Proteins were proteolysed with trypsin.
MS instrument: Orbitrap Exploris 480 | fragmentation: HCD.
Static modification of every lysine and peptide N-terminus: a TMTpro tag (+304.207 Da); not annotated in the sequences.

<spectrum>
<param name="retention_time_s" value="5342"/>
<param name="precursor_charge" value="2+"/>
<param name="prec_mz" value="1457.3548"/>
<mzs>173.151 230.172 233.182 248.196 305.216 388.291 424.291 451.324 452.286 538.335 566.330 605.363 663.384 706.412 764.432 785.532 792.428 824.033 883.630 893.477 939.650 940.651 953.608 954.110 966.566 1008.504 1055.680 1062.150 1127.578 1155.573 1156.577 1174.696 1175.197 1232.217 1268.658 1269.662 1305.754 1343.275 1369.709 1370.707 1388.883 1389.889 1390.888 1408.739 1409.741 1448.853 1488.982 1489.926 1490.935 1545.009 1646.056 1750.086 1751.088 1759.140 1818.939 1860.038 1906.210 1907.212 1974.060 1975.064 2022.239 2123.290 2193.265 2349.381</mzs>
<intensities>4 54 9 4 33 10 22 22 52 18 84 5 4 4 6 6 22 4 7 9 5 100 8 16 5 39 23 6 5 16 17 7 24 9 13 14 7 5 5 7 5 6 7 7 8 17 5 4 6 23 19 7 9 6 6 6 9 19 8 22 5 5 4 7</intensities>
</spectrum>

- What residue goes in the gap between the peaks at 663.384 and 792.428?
  With a residue mass of 129.043, glutamate (E) matches the gap of 129.044.

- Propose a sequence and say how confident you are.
  1) FNPETDFLTGKDGKK, 99%

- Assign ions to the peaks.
  y3 at 940.651, b2 at 566.330, b1 at 452.286, b6 at 1008.504, whole tag at 305.216, y4 at 1055.680, y6 at 1545.009, b4 at 792.428, y1 at 451.324, a1 at 424.291, y7 at 1646.056, y9 iso1 at 1907.212, a2 at 538.335, b7 iso1 at 1156.577, precursor-NH3^2 at 1448.853, y9^2 iso1 at 954.110, b7 at 1155.573, b8 iso1 at 1269.662, b8 at 1268.658, y9 at 1906.210, b5 at 893.477, b12 at 1974.060, y9^2 at 953.608, y13^2 at 1174.696, b9 iso1 at 1370.707, y2 at 883.630, y8 at 1759.140, a4 at 764.432, b9 at 1369.709, a7 at 1127.578, int(GKD) at 605.363, b3 at 663.384, int(TGKD) at 706.412